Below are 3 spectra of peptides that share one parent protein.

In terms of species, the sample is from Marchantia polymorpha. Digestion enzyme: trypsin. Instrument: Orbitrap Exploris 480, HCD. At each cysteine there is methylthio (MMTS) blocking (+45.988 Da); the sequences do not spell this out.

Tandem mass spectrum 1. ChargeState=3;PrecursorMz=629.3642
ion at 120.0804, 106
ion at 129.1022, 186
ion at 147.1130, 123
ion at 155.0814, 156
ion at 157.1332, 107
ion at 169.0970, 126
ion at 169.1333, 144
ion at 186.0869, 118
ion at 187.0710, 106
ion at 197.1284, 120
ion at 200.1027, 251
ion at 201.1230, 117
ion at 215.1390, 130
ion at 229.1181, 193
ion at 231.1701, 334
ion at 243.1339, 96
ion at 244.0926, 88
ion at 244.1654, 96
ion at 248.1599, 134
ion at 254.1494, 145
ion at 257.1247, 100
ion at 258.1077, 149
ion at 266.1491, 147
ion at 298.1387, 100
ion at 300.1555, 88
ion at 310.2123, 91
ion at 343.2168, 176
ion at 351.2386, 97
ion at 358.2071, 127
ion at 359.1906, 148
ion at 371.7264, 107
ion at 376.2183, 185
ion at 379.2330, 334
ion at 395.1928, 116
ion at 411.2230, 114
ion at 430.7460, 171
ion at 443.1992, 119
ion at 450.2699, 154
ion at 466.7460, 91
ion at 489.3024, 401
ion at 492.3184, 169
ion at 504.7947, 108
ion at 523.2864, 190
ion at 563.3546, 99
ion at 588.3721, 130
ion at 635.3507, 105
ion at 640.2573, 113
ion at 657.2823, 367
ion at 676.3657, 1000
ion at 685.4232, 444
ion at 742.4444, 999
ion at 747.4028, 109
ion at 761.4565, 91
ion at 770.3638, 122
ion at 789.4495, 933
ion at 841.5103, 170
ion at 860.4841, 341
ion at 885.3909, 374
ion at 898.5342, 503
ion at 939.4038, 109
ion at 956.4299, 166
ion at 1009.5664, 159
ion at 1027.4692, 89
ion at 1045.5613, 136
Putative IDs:
1. IPAEPPALAQGVGPVLQTK	0.99
Peak assignments: 129.1022 = y1-H2O, 147.1130 = y1, 155.0814 = int. GP, 169.0970 = int. PA, 169.1333 = int. PV-CO, 186.0869 = int. QG, 197.1284 = int. PV, 200.1027 = int. AQ, 248.1599 = y2, 254.1494 = int. VGP, 257.1247 = int. AQG, 266.1491 = int. PPA, 298.1387 = int. PAE, 310.2123 = int. PVL, 343.2168 = y6 2+, 358.2071 = y3-H2O, 359.1906 = y3-NH3, 371.7264 = y7 2+, 376.2183 = y3, 379.2330 = int. PPAL, 395.1928 = int. PAEP, 411.2230 = b4, 450.2699 = int. PPALA, 489.3024 = y4, 504.7947 = y10-H2O 2+, 588.3721 = y5, 676.3657 = b7, 685.4232 = y6, 742.4444 = y7, 761.4565 = a8, 789.4495 = b8, 841.5103 = y8, 860.4841 = b9, 898.5342 = y9, 1009.5664 = y10-NH3, 1045.5613 = b11

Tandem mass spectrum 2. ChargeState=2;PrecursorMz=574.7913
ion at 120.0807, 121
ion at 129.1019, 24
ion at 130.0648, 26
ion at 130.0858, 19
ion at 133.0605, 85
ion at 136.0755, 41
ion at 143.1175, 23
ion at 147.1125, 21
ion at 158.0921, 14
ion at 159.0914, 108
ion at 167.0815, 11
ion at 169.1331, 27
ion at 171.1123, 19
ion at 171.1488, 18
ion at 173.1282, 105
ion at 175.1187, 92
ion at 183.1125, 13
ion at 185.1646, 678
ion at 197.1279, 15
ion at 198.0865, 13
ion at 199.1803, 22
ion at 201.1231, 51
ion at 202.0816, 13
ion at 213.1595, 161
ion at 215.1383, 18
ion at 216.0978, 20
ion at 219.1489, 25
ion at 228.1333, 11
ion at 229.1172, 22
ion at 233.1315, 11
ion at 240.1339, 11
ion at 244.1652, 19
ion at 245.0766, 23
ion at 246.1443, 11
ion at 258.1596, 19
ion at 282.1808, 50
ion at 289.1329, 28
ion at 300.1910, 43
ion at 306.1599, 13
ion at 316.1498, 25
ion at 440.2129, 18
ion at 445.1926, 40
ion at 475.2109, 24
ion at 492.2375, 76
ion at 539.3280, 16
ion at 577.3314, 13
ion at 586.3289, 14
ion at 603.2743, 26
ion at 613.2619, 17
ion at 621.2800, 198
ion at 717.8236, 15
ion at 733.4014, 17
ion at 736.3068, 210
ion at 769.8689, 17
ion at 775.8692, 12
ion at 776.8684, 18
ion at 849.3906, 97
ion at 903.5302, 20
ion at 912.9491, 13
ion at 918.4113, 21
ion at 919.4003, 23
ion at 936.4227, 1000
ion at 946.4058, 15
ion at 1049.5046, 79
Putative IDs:
1. VISIDEWMR	0.99
Peak assignments: 158.0921 = y1-NH3, 159.0914 = immonium W, 173.1282 = int. IS-CO, 175.1187 = y1, 183.1125 = int. IS-H2O, 185.1646 = a2, 201.1231 = int. IS, 213.1595 = b2, 229.1172 = int. ID, 245.0766 = int. DE, 282.1808 = b3-H2O, 289.1329 = y2-NH3, 300.1910 = b3, 306.1599 = y2, 316.1498 = int. SID, 445.1926 = int. SIDE, 475.2109 = y3-NH3, 492.2375 = y3, 603.2743 = y4-H2O, 621.2800 = y4, 736.3068 = y5, 849.3906 = y6, 918.4113 = y7-H2O, 919.4003 = y7-NH3, 936.4227 = y7, 1049.5046 = y8

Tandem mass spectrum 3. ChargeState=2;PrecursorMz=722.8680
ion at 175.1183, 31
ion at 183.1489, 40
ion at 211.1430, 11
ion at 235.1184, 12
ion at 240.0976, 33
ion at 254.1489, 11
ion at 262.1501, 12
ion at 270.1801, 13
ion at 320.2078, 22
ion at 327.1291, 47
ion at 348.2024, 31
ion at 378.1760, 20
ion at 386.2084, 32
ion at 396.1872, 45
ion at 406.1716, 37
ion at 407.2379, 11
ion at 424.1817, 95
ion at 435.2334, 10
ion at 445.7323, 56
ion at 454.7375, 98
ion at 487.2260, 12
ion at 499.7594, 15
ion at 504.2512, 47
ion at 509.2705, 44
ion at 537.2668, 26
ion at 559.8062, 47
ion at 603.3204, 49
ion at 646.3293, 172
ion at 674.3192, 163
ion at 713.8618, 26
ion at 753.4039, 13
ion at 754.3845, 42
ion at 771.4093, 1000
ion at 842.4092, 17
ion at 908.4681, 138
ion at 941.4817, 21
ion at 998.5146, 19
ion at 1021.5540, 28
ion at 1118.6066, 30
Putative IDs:
1. (pyro)-QQSPLHPAVNQSR	0.99
Peak assignments: 175.1183 = y1, 183.1489 = int. PL-CO, 211.1430 = int. PL, 235.1184 = int. HP, 240.0976 = b2, 262.1501 = y2, 327.1291 = b3, 348.2024 = int. PLH, 386.2084 = y7 2+, 396.1872 = a4, 406.1716 = b4-H2O, 424.1817 = b4, 435.2334 = int. SPLH, 445.7323 = y8-H2O 2+, 454.7375 = y8 2+, 487.2260 = y4-NH3, 504.2512 = y4, 509.2705 = a5, 537.2668 = b5, 559.8062 = y10 2+, 603.3204 = y5, 646.3293 = a6, 674.3192 = b6, 713.8618 = prec-H2O 2+, 753.4039 = y7-H2O, 754.3845 = y7-NH3, 771.4093 = y7, 842.4092 = b8, 908.4681 = y8, 941.4817 = b9, 1021.5540 = y9, 1118.6066 = y10

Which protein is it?
LysM domain-containing protein (AXG93_4448s1050, A0A176VD03).